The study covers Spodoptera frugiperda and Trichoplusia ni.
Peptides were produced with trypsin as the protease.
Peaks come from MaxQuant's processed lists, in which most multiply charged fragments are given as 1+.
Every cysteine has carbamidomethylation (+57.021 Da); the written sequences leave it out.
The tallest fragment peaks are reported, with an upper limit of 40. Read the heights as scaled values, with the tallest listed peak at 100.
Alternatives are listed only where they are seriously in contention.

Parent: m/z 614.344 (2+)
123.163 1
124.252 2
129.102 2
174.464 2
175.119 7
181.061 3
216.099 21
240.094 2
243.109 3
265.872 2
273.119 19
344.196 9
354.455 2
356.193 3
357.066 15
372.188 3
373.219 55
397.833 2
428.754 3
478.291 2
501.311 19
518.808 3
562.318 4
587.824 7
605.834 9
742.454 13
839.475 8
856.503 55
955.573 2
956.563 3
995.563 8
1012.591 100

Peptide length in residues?
11 residues.

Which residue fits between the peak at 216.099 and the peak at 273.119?
The match is glycine (G): gap 57.020, residue mass 57.021.

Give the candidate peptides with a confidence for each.
SQGVNQLKPTR [99%]

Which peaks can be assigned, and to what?
1012.59: y(9); 856.50: y(7); 373.22: y(3); 216.10: b(2); 501.31: y(4); 273.12: b(3); 742.45: y(6); 344.20: a(4); 605.83: p-NH3(2+); 839.48: y(7)-NH3; 995.56: y(9)-NH3; 175.12: y(1); 562.32: y(10)-NH3(2+); 356.19: y(3)-NH3; 243.11: internal NQ; 372.19: b(4); 428.75: y(7)(2+); 955.57: y(8); 478.29: y(8)(2+)

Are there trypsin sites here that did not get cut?
None present.